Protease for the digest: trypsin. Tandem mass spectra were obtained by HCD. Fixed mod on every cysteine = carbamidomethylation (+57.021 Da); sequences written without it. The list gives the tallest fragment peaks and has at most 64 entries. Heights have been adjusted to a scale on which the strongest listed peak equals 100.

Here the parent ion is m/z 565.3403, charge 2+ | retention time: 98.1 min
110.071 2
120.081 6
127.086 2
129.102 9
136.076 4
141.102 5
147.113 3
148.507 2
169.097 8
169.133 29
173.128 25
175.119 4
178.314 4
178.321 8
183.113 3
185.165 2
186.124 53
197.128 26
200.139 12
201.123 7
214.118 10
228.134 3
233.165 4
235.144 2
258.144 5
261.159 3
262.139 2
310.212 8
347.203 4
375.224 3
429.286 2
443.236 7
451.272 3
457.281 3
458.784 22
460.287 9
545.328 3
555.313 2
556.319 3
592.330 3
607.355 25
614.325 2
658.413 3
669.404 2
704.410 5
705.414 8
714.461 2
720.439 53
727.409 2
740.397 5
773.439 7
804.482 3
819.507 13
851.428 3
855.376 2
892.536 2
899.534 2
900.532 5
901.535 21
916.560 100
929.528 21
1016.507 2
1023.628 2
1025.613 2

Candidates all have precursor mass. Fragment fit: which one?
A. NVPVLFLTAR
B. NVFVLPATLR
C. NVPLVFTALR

Option: A; peptide: NVPVLFLTAR. Matched b and y ions stand at 9 for A, 5 for B and 7 for C.

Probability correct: 99%
Fragment assignments: 120.08 Imm-F; 169.13 internal VP-CO; 175.12 y1; 186.12 a2; 197.13 internal VP; 214.12 b2; 233.17 internal LF-CO; 261.16 internal LF; 310.21 internal PVL; 347.20 y3; 457.28 internal PVLF; 458.78 y8(2+); 460.29 y4; 607.36 y5; 720.44 y6; 819.51 y7; 899.53 y8-NH3; 916.56 y8
Likely also present: SLGVDLGIIDK/2 at m/z 565.33, with 147.11 y1; 201.12 b2; 258.14 b3; 262.14 y2; 375.22 y3; 545.33 y5; 658.41 y6; 773.44 y7; 929.53 y9